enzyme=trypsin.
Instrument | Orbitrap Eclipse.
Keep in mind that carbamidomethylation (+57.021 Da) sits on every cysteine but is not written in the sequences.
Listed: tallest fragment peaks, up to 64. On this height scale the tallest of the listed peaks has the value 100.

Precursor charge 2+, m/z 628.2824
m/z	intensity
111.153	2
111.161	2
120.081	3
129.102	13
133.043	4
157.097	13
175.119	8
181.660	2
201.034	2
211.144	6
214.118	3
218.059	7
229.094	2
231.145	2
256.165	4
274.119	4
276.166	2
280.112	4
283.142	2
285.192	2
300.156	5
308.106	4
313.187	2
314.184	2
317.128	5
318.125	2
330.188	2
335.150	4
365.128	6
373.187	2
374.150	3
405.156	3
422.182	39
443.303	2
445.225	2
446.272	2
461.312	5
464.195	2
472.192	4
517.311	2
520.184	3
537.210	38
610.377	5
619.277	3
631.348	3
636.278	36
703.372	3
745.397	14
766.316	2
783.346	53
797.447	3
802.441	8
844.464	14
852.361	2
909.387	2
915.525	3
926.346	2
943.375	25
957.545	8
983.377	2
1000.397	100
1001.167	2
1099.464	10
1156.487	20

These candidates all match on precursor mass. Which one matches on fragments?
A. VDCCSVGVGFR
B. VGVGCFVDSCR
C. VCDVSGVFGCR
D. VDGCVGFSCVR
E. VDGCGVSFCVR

B, which is VGVGCFVDSCR.

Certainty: very high, 99%
Assignments: 1000.40 -> y(8) | 783.35 -> y(6) | 422.18 -> y(3) | 537.21 -> y(4) | 636.28 -> y(5) | 943.38 -> y(7) | 1156.49 -> y(10) | 157.10 -> b(2) | 129.10 -> a(2) | 1099.46 -> y(9) | 175.12 -> y(1) | 218.06 -> GC internal | 365.13 -> GCF internal | 317.13 -> VGC internal | 335.15 -> y(2) | 256.17 -> b(3) | 280.11 -> CF-CO internal | 133.04 -> imm(C(cam)) | 472.19 -> y(7) 2+ | 308.11 -> CF internal | 120.08 -> imm(F) | 520.18 -> y(4)-NH3 | 405.16 -> y(3)-NH3 | 214.12 -> GVG internal | 619.28 -> prec-H2O 2+ | 374.15 -> GVGC internal | 285.19 -> a(4) | 313.19 -> b(4) | 926.35 -> y(7)-NH3 | 766.32 -> y(6)-NH3 | 983.38 -> y(8)-NH3 | 318.13 -> y(2)-NH3 | 464.20 -> VGCF internal
Further peaks fit a co-eluting peptide: ADILVNNAGITR (2+), giving 276.17 -> y(2) | 300.16 -> b(3) | 446.27 -> y(4) | 517.31 -> y(5) | 631.35 -> y(6) | 745.40 -> y(7) | 844.46 -> y(8) | 957.55 -> y(9)